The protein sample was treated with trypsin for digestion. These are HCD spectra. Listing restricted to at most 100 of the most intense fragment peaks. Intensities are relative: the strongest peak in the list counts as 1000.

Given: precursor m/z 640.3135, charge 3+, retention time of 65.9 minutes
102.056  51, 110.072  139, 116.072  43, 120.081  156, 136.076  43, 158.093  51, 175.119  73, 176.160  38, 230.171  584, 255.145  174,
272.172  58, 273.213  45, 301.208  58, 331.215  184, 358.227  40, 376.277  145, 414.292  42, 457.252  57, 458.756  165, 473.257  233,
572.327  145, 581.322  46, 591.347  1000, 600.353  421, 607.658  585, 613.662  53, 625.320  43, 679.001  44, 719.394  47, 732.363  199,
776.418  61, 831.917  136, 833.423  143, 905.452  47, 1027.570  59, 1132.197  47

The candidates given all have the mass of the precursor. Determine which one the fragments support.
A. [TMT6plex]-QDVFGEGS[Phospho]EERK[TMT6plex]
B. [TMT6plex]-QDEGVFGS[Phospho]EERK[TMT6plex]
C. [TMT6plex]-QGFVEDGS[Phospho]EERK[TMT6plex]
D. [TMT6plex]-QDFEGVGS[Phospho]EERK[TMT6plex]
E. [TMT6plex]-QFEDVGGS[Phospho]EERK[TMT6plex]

A.

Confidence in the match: 0.99
Explained peaks:
precursor-H3PO4+++ 607.658
whole tag 230.171
b2 473.257
y3++ 331.215
y6-H3PO4++ 458.756
imm. F 120.081
y1 376.277
b3 572.327
b5 776.418
imm. E 102.056
b4 719.394
b6 905.452
y9-H3PO4++ 625.320
b1 358.227